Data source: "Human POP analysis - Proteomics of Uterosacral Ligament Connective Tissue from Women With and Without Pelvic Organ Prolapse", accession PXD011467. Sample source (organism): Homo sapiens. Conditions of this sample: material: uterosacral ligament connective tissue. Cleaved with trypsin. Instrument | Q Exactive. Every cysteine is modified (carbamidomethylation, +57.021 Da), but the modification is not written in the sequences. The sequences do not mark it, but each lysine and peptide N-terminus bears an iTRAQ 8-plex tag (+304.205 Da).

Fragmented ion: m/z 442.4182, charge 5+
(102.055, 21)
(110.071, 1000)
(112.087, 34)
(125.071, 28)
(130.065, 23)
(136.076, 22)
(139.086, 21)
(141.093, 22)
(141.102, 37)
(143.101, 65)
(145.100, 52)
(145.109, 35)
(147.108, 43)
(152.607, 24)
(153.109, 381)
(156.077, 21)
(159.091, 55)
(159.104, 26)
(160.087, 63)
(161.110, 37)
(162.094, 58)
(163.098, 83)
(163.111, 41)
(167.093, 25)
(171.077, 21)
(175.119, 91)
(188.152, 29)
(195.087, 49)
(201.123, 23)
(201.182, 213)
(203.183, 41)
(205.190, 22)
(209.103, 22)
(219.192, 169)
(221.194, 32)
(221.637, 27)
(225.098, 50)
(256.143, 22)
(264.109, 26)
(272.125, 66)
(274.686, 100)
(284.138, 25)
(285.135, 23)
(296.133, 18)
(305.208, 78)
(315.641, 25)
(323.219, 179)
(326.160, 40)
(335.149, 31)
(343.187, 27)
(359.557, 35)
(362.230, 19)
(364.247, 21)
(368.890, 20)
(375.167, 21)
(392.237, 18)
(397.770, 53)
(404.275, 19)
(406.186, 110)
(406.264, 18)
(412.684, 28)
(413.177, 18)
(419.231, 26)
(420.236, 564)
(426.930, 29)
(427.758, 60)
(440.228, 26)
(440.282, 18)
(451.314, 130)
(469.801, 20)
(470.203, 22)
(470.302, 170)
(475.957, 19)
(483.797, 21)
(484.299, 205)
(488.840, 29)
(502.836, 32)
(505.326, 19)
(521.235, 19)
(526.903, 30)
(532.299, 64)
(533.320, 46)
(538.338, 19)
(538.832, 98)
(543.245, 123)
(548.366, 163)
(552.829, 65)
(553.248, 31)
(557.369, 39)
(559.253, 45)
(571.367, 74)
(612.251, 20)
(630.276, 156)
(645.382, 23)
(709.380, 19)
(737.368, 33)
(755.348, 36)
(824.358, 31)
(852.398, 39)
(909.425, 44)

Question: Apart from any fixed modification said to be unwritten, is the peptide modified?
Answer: The answer is no.

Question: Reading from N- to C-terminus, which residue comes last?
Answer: Arginine, R.

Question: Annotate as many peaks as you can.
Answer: 102.055: imm(E), 110.071: imm(H), 112.087: imm(R-NH3), 159.091: imm(W), 175.119: y1, 272.125: y4++, 296.133: int. SHA, 315.641: y5++, 335.149: y2, 375.167: y6-H2O++, 406.186: y3, 412.684: y7++, 420.236: b1, 505.326: a2, 526.903: y13+++, 533.320: b2, 543.245: y4, 559.253: y14+++, 630.276: y5, 737.368: int. PWRPAE, 824.358: y7

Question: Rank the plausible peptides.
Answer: DLPWRPAEDGHSHACR (high, 99%)

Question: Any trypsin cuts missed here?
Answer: Zero.

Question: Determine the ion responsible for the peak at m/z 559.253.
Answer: mz=559.253; ion=y14+++; description=the last 14 residues (PWRPAEDGHSHACR), charge 3+

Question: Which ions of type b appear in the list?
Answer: b1 and b2.